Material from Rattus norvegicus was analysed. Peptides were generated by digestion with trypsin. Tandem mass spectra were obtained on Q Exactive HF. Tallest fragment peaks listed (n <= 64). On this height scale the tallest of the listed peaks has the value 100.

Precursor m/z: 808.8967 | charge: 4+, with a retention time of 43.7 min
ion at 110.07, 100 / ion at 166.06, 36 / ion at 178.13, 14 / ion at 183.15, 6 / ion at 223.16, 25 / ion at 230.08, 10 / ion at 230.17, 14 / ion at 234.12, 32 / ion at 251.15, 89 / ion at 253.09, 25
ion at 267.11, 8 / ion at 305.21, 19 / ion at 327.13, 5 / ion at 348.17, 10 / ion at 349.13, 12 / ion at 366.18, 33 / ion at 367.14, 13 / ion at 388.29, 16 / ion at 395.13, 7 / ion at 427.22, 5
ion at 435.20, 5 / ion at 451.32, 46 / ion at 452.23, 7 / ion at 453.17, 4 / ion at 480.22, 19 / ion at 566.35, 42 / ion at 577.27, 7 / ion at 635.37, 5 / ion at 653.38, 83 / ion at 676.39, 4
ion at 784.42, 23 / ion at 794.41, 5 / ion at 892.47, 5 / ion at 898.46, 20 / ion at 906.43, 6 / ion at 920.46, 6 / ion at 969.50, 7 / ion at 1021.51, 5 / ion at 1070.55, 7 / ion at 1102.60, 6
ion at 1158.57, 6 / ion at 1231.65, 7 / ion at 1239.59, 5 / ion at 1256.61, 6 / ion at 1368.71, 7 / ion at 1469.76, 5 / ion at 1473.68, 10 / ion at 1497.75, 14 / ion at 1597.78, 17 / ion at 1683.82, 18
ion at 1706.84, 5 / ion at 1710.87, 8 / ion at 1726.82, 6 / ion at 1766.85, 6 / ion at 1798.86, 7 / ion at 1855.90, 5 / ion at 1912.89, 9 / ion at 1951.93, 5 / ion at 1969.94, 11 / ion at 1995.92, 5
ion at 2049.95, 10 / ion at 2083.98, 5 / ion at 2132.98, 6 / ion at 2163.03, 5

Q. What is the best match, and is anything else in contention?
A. LHDNPLTDENK[TMTpro]EHEADTANMSDK[TMTpro] - 0.99

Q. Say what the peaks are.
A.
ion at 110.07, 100 immonium H / ion at 166.06, 36 ? / ion at 178.13, 14 ? / ion at 183.15, 6 ? / ion at 223.16, 25 a2 / ion at 230.08, 10 internal-DN / ion at 230.17, 14 ? / ion at 234.12, 32 ? / ion at 251.15, 89 b2 / ion at 253.09, 25 internal-HD
ion at 267.11, 8 internal-EH / ion at 305.21, 19 whole tag / ion at 327.13, 5 internal-DNP / ion at 348.17, 10 b3-H2O / ion at 349.13, 12 ? / ion at 366.18, 33 b3 / ion at 367.14, 13 internal-HDN / ion at 388.29, 16 ? / ion at 395.13, 7 ? / ion at 427.22, 5 internal-PLTD
ion at 435.20, 5 ? / ion at 451.32, 46 y1 / ion at 452.23, 7 a4 / ion at 453.17, 4 internal-HEAD / ion at 480.22, 19 b4 / ion at 566.35, 42 y2 / ion at 577.27, 7 b5 / ion at 635.37, 5 y3-H2O / ion at 653.38, 83 y3 / ion at 676.39, 4 internal-ENK[TMTpro]
ion at 784.42, 23 y4 / ion at 794.41, 5 ? / ion at 892.47, 5 ? / ion at 898.46, 20 y5 / ion at 906.43, 6 b8 / ion at 920.46, 6 ? / ion at 969.50, 7 y6 / ion at 1021.51, 5 ? / ion at 1070.55, 7 y7 / ion at 1102.60, 6 ?
ion at 1158.57, 6 ? / ion at 1231.65, 7 ? / ion at 1239.59, 5 y9-NH3 / ion at 1256.61, 6 y9 / ion at 1368.71, 7 ? / ion at 1469.76, 5 ? / ion at 1473.68, 10 ? / ion at 1497.75, 14 ? / ion at 1597.78, 17 ? / ion at 1683.82, 18 ?
ion at 1706.84, 5 ? / ion at 1710.87, 8 b12 / ion at 1726.82, 6 ? / ion at 1766.85, 6 ? / ion at 1798.86, 7 ? / ion at 1855.90, 5 ? / ion at 1912.89, 9 ? / ion at 1951.93, 5 ? / ion at 1969.94, 11 ? / ion at 1995.92, 5 ?
ion at 2049.95, 10 ? / ion at 2083.98, 5 ? / ion at 2132.98, 6 ? / ion at 2163.03, 5 b16

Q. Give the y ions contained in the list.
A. y1, y2, y3, y4, y5, y6, y7 and y9.

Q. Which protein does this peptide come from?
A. N(alpha)-acetyltransferase 15, NatA auxiliary subunit (Naa15, D3ZD89), residues 568 to 590.